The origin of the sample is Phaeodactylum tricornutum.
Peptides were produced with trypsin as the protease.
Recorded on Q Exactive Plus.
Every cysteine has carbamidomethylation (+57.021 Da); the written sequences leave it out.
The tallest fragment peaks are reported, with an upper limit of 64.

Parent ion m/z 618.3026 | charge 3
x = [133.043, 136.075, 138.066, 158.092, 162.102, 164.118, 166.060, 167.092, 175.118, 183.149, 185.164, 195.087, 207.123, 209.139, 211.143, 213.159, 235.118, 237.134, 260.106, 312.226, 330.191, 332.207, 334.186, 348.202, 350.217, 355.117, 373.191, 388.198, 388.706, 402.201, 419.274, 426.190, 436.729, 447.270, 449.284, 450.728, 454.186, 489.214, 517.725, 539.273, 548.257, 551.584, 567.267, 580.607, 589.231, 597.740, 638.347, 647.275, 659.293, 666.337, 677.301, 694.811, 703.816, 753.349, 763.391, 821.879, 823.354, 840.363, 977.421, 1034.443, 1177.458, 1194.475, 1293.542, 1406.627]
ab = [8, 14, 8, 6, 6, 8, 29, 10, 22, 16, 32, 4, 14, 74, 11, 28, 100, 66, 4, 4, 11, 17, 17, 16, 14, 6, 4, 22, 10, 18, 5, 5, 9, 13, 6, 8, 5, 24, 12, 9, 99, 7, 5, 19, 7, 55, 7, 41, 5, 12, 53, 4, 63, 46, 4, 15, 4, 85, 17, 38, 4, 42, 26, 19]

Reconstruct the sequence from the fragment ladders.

From precursor m/z 618.3026 and charge 3+, the neutral mass comes to 1851.886 Da.

For the y series, read from the C-terminus and start from water plus a proton (19.018):
y1 175.118: +156.100 = R
y? 548.257: +373.139 = a stretch that the mass alone does not identify
y? 677.301: +129.044 = E
y? 840.363: +163.062 = Y
y? 977.421: +137.058 = H
y? 1034.443: +57.022 = G
y? 1194.475: +160.032 = C(+57.02)
y? 1293.542: +99.067 = V
y? 1406.627: +113.085 = L/I
MH+ - last y ion: 446.27 = a stretch that the mass alone does not identify

Beginning at a proton (1.007), read the b ions from the N-terminus:
b2 211.143: +210.136 = a gap consistent with L/I + P
b3 348.202: +137.059 = H
b4 447.270: +99.068 = V

What the steps support is [210.136 Da]HVLVCGHYE[373.139 Da]R; they leave the rest open. L = Leu or Ile.

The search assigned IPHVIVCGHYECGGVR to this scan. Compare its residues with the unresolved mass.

- IP: calculated 210.137, observed 210.136
- C[+57.0215]GGV: calculated 373.142, observed 373.139
Whole peptide: calculated 1851.887 Da, measured 1851.886.

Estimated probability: 0.99
Peaks accounted for:
- internal PH, 235.12
- y5, 548.26
- y7, 840.36
- internal HV-CO, 209.14
- internal HV, 237.13
- y12(2+), 703.82
- y10(2+), 597.74
- y6, 677.30
- y13(2+), 753.35
- y10, 1194.48
- y11(2+), 647.28
- y9, 1034.44
- internal VI-CO, 185.16
- internal VI, 213.16
- y11, 1293.54
- y8(2+), 489.21
- y1, 175.12
- y15(3+), 580.61
- y12, 1406.63
- internal PHV, 334.19
- y8, 977.42
- b3, 348.20
- a2, 183.15
- y14(2+), 821.88
- Y immonium, 136.08
- internal PH-CO, 207.12
- internal HVI, 350.22
- b4, 447.27
- y9(2+), 517.73
- b3-H2O, 330.19
- b2, 211.14
- internal GH-CO, 167.09
- C(cam) immonium, 133.04
- y10-NH3(2+), 589.23
- internal HVIV, 449.28
- internal CGH, 355.12
- y1-NH3, 158.09
- y6-H2O, 659.29
- internal VCGH, 454.19
- a4, 419.27
- internal GH, 195.09
- internal VC, 260.11
- y12-H2O(2+), 694.81
- internal IVC, 373.19
- y10-NH3, 1177.46
- internal VIV, 312.23